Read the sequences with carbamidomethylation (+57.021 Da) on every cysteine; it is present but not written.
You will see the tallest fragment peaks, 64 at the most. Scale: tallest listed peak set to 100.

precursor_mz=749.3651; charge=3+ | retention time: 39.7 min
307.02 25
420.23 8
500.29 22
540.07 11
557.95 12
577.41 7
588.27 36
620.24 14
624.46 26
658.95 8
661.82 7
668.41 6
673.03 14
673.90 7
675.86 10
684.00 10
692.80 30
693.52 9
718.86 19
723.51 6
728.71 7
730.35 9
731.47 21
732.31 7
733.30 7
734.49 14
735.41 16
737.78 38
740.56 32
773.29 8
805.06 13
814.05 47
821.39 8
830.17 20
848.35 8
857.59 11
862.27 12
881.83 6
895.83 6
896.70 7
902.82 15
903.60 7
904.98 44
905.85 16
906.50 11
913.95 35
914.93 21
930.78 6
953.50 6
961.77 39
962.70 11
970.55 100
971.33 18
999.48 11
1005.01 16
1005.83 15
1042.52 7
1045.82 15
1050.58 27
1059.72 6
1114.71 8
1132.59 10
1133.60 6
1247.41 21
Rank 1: RKTSDANETEDHLESLICK (confidence 0.99)
Modifications: only the fixed ones; Formula: C91H152N28O36S; Precursor mass error: +4.0 ppm; Intensity explained: 60%; Bonds covered: 13 of 18; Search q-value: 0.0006; Taxon: Homo sapiens; Neutral mass: 2245.073 Da; Residues the ladder does not order: K2-T3, S4-D5, A6-N7, T9-E10, L13-E14
Assignments:
307.02 25 y2
420.23 8 y3
500.29 22 y8++ or b13+++
540.07 11 ?
557.95 12 y9++ or b10-H2O++
577.41 7 ?
588.27 36 b5
620.24 14 y5
624.46 26 b11++
658.95 8 ?
661.82 7 ?
668.41 6 ?
673.03 14 y11++
673.90 7 ?
675.86 10 ?
684.00 10 ?
692.80 30 b12++
693.52 9 ?
718.86 19 ?
723.51 6 ?
728.71 7 ?
730.35 9 ?
731.47 21 ?
732.31 7 ?
733.30 7 ?
734.49 14 ?
735.41 16 ?
737.78 38 y12++
740.56 32 b13-H2O++
773.29 8 b7
805.06 13 ?
814.05 47 b14++
821.39 8 ?
830.17 20 y14++
848.35 8 b15-H2O++
857.59 11 b15++
862.27 12 y7
881.83 6 ?
895.83 6 ?
896.70 7 ?
902.82 15 ?
903.60 7 ?
904.98 44 b16-H2O++
905.85 16 ?
906.50 11 ?
913.95 35 b16++
914.93 21 ?
930.78 6 y16++
953.50 6 ?
961.77 39 ?
962.70 11 ?
970.55 100 b17++
971.33 18 ?
999.48 11 y8
1005.01 16 ?
1005.83 15 ?
1042.52 7 ?
1045.82 15 y18++
1050.58 27 b18++
1059.72 6 ?
1114.71 8 ?
1132.59 10 b10
1133.60 6 b10 iso1
1247.41 21 b11

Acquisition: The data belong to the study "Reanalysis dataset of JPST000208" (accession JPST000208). The sample was obtained from Homo sapiens. Sample details: material: cultured cells; health: colorectal cancer; mixed cell lines: SW480 (non-metastatic) and SW620 (metastatic). Digestion enzyme: trypsin. Data were collected on LTQ Orbitrap Velos. MS2 resolution: low (0.5 m/z tolerance).